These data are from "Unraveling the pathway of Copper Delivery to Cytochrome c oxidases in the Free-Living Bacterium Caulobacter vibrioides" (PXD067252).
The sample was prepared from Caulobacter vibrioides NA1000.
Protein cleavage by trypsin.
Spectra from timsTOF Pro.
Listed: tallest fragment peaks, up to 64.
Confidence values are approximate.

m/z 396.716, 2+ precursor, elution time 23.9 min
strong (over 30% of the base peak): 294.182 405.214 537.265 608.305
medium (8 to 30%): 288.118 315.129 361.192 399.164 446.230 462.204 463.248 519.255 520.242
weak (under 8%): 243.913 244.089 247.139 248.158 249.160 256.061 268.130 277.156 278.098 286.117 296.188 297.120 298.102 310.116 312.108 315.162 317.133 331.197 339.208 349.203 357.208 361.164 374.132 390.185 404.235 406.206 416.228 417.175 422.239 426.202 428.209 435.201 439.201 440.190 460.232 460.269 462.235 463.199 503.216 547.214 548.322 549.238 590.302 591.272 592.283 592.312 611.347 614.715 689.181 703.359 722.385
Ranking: {"ALADQFK": 0.99}
Chemical formula: C36H57N9O11 | Bond coverage: 5 of 6 | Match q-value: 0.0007 | Source protein: Alanine--tRNA ligase (alaS, Q9A5C1) | Location: 723-729 | Protein's organism: Caulobacter vibrioides | Stretches of unproven order: F6-K7
Labelled peaks: y2+ at 294.182; y3+ at 422.239; y4+ at 537.265; y5+ at 608.305; y6++ at 361.192; y2-NH3+ at 277.156; y3-NH3+ at 405.214; y4-H2O+ at 519.255; y4-NH3+ at 520.242; y5-H2O+ at 590.302; y5-NH3+ at 591.272; internal-ADQ at 315.129